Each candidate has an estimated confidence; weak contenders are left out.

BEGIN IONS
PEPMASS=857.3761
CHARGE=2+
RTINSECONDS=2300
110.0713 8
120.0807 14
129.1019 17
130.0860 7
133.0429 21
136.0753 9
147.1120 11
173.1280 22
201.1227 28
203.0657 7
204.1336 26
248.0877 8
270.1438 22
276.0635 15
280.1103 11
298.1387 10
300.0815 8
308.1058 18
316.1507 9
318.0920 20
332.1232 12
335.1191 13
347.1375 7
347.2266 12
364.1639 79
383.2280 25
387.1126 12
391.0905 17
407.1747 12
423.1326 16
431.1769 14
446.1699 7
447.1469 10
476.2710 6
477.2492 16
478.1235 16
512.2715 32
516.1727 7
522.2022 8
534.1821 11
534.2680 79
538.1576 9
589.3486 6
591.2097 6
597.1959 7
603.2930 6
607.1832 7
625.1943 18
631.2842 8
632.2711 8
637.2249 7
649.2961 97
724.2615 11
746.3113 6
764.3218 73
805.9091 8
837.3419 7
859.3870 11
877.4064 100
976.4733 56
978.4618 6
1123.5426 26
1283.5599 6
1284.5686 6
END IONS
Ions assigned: 147.1120 is y1, 204.1336 is y2, 364.1639 is y3, 477.2492 is y4, 534.2680 is y5, 649.2961 is y6, 764.3218 is y7, 877.4064 is y8, 976.4733 is y9, 1123.5426 is y10, 201.1227 is b2, 316.1507 is b3, 431.1769 is b4, 591.2097 is b5, 837.3419 is b7, 129.1019 is y1-H2O, 130.0860 is y1-NH3, 347.1375 is y3-NH3, 632.2711 is y6-NH3, 746.3113 is y7-H2O, 859.3870 is y8-H2O, 298.1387 is b3-H2O, 173.1280 is a2, 203.0657 is SD internal, 276.0635 is DC(cam) internal, 280.1103 is C(cam)F-CO internal, 300.0815 is SDD-H2O internal, 308.1058 is C(cam)F internal, 318.0920 is SDD internal, 391.0905 is DDC(cam) internal, 407.1747 is C(cam)FV internal, 423.1326 is DC(cam)F internal, 446.1699 is N(deam)GLC(cam) internal, 478.1235 is SDDC(cam) internal, 522.2022 is DC(cam)FV internal, 538.1576 is DDC(cam)F internal, 120.0807 is F immonium, 133.0429 is C(cam) immonium
Peptide matches:
  ISDDC(cam)FVLDN(deam)GLC(cam)GK | firm, 99%
Chemical formula: C71H112N18O27S2; Mass error: -0.5 ppm; Taxon: Homo sapiens; Observed mass: 1712.738 Da; Residues whose order the peaks leave open: I1-S2

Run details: The sample material stems from Homo sapiens. Sample conditions: run type: fraction series; strain: MHCC97H; material: cells; health: hepatocellular carcinoma; method: Q Exactive, data-dependent LC-MS/MS. Fragmentation technique: HCD.